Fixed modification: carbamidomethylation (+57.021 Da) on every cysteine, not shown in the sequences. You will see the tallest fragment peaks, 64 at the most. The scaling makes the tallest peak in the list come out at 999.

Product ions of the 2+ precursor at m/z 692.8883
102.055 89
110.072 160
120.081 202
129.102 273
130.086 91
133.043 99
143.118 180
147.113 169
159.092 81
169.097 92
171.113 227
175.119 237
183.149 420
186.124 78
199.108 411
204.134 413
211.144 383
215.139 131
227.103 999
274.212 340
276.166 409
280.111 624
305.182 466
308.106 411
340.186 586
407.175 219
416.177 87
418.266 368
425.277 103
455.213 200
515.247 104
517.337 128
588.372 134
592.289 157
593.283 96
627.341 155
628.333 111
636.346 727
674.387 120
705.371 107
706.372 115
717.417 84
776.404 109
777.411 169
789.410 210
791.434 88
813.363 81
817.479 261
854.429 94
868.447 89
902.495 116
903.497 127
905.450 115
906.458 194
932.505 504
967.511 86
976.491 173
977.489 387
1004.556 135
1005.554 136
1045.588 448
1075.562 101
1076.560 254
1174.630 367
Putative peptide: LPEIDTQAVLTGK, very high
Mods: none
Molecular formula: C61H105N15O21
Theoretical neutral mass: 1383.7609 Da
Error: +0.8 ppm
Protein's organism: Myxococcus xanthus
Precursor neutral mass: 1383.762 Da
Order not fixed by the main ion series: T6-Q7
Assignments: 102.055 -> imm E, 129.102 -> y1-H2O, 130.086 -> y1-NH3, 147.113 -> y1, 183.149 -> a2, 186.124 -> y2-H2O, 204.134 -> y2, 211.144 -> b2, 305.182 -> y3, 340.186 -> b3, 416.177 -> int(DTQA), 418.266 -> y4, 455.213 -> int(PEID), 517.337 -> y5, 588.372 -> y6, 627.341 -> y12-H2O^2, 636.346 -> y12^2, 817.479 -> y8, 868.447 -> b8, 932.505 -> y9, 967.511 -> b9, 1045.588 -> y10, 1174.630 -> y11
Probable second peptide in the scan: CFVAEALGCSIR [z=2] - 175.119 -> y1, 308.106 -> b2, 407.175 -> b3, 592.289 -> y5, 705.371 -> y6, 776.404 -> y7, 905.450 -> y8, 976.491 -> y9, 1075.562 -> y10

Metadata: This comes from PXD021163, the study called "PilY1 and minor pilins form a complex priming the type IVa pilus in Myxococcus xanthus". The material is from Myxococcus xanthus DK 1622. Conditions of this sample: strain: DK1622 derivative. Protease: trypsin. Data acquired on Q Exactive.